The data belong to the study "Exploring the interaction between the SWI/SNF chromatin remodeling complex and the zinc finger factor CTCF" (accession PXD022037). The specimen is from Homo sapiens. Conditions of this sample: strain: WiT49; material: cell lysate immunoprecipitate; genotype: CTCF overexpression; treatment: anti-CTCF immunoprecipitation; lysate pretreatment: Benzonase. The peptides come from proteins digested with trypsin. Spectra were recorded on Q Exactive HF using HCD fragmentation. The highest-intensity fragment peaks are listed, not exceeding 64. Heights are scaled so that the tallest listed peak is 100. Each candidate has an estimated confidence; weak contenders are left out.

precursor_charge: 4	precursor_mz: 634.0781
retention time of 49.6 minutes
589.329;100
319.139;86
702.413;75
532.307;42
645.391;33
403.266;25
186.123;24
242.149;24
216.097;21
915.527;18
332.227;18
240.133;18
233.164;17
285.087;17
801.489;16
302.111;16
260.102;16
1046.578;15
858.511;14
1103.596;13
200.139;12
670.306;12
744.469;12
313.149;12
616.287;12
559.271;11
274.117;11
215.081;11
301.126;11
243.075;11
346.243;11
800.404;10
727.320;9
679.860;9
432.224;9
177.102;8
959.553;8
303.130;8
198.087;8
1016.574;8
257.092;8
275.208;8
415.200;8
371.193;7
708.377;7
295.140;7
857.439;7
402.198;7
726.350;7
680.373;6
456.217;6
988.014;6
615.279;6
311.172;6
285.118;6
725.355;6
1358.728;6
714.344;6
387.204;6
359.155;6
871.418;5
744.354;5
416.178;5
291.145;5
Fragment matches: [(332.227, "y2"), (403.266, "y3"), (532.307, "y4"), (589.329, "y5"), (702.413, "y6"), (801.489, "y7"), (915.527, "y8"), (1016.574, "y9"), (1103.596, "y10"), (708.377, "y13^2+"), (319.139, "b3"), (432.224, "b4"), (301.126, "b3-H2O"), (302.111, "b3-NH3"), (415.200, "b4-NH3"), (291.145, "a3"), (198.087, "internal-QS-H2O"), (216.097, "internal-QS"), (242.149, "internal-IQ"), (285.118, "internal-SQS-H2O"), (295.140, "internal-PSQ-H2O"), (303.130, "internal-SQS"), (313.149, "internal-PSQ"), (359.155, "internal-KDD"), (371.193, "internal-LGEA"), (402.198, "internal-STNV")]
Interpretation: NGFIQSLKDDPSQSTNVLGEAK(cam)K (0.45) / NGFIQSLK(cam)DDPSQSTNVLGEAKK (0.10) / NGFIQSLKDDPSQSTNVLGE(cam)AKK (0.05) / NGFIQSLKDDPSQSTNVLGEAKK(cam) (0.05) / none of these (0.35)
The doubt is over which residue is modified.
Neutral mass: 2532.283 Da